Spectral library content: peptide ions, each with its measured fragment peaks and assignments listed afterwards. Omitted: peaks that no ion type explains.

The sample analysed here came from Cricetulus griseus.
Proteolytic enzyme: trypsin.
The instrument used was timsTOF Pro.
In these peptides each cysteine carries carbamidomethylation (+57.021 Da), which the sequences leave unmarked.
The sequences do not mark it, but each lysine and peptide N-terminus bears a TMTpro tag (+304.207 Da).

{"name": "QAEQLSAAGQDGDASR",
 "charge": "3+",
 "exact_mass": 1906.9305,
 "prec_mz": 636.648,
 "productMz": [175.121,305.216,315.180,333.189,405.277,433.273,476.313,487.281,504.309,505.236,603.239,605.357,615.336,620.262,633.351,731.291,733.413,743.399,748.319,761.408,788.314,805.342,859.348,874.494,876.380,943.522,947.416,1016.441,1034.447,1147.535],
 "int": [0.241,0.087,0.361,0.215,0.039,0.470,0.080,0.077,0.623,0.396,0.037,0.223,0.039,0.245,1.000,0.067,0.154,0.058,0.107,0.766,0.079,0.614,0.066,0.089,0.530,0.047,0.336,0.053,0.433,0.050],
 "annotation": ["y_1","whole tag","y_3-H2O","y_3","a_1","b_1","a_2","b_2-NH3","b_2","y_5","y_6-NH3","a_3","b_3-H2O","y_6","b_3","y_7-NH3","a_4","b_4-H2O","y_7","b_4","y_8-NH3","y_8","y_9-NH3","b_5","y_9","b_6-H2O","y_10","y_11-H2O","y_11","y_12"]}
Probability correct: 99%